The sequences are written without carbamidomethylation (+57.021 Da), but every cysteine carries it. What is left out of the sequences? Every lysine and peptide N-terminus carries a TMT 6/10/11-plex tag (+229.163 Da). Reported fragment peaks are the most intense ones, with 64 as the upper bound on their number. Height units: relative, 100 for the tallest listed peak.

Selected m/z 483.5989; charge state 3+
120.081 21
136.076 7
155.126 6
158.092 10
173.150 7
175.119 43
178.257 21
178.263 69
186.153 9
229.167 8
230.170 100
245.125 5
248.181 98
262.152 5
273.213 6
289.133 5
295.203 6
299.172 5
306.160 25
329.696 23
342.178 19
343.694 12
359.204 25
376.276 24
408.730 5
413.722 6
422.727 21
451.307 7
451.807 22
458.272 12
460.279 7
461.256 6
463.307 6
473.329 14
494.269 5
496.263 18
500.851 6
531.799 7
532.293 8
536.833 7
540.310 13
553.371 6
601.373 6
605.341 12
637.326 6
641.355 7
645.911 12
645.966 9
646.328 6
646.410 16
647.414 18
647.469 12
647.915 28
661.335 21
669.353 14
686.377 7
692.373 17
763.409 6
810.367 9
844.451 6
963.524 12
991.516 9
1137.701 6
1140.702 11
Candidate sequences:
  RGNEASFVPSR	99%
PTMs: only the fixed ones
Calculated monoisotopic mass: 1447.7735 Da
Share of listed intensity explained: 40%
Bond coverage: 7 of 10
Measured neutral mass: 1447.775 Da
Order not shown by the fragments: R1-E4
Assignments:
175.119 → y(1)+
262.152 → y(2)+
359.204 → y(3)+
458.272 → y(4)+
605.341 → y(5)+
692.373 → y(6)+
763.409 → y(7)+
686.377 → b(4)+
343.694 → b(4)++
844.451 → b(6)+
422.727 → b(6)++
991.516 → b(7)+
496.263 → b(7)++
158.092 → y(1)-NH3+
245.125 → y(2)-NH3+
342.178 → y(3)-NH3+
540.310 → b(3)-NH3+
669.353 → b(4)-NH3+
413.722 → b(6)-H2O++
963.524 → a(7)+
120.081 → Imm-F
230.170 → cleaved tag

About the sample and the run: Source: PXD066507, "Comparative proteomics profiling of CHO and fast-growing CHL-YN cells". The sample was prepared from Cricetulus griseus. The peptides result from digestion with trypsin. MS/MS on Orbitrap Fusion Lumos, fragmentation by HCD.